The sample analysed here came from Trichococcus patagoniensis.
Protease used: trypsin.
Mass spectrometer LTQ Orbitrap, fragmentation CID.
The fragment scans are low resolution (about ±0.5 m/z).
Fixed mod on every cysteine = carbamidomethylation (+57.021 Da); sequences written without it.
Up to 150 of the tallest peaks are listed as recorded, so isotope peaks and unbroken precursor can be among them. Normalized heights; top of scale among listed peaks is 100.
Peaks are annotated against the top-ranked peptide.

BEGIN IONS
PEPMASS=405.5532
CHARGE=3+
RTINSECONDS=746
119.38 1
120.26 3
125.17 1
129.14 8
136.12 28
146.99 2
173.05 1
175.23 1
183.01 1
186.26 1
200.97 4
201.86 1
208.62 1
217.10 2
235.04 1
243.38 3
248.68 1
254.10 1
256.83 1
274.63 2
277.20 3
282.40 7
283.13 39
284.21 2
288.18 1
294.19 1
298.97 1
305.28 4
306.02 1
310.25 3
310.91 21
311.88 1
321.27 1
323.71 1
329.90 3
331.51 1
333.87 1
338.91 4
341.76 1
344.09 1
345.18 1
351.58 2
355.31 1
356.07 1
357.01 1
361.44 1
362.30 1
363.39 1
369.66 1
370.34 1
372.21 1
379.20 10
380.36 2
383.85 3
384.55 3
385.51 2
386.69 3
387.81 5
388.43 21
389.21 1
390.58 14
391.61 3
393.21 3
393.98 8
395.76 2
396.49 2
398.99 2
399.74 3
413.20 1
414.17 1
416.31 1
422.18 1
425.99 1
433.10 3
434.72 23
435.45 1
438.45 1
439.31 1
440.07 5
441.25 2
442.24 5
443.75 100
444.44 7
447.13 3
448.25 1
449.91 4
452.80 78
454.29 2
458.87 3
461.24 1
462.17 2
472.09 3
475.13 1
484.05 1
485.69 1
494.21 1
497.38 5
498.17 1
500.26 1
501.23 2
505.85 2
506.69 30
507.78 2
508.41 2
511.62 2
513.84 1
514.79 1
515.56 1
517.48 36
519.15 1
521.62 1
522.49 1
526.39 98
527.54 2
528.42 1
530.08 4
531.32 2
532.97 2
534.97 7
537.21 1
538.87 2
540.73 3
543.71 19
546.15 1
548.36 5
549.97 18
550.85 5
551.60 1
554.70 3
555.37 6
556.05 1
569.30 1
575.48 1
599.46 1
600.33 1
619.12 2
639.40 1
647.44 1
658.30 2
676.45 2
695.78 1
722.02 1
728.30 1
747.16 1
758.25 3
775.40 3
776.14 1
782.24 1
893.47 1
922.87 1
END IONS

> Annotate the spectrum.
305.28  y3
433.10  y4
548.36  y5
676.45  y6
775.40  y7
388.43  y7(2+)
452.80  y8(2+)
526.39  y9(2+)
310.91  b2
440.07  b3
506.69  b8(2+)
129.14  y1-H2O
379.20  y7-H2O(2+)
443.75  y8-H2O(2+)
517.48  y9-H2O(2+)
283.13  a2
136.12  Y immonium
441.25  b3 13C

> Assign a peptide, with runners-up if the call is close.
YFEVKDKTGK
Reliability: 0.99
Other contenders: none

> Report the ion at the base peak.
The peak at m/z 443.75 belongs to y8-H2O(2+), i.e. the last 8 residues (EVKDKTGK), charge 2+ after loss of water.

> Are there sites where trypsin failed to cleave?
The missed-cleavage count is 2, with no cut after K5 and K7.

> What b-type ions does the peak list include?
b2, b3 and b8.

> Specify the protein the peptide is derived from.
Glycine--tRNA ligase beta subunit (glyS, A0A2T5IKB5), residues 283 to 292.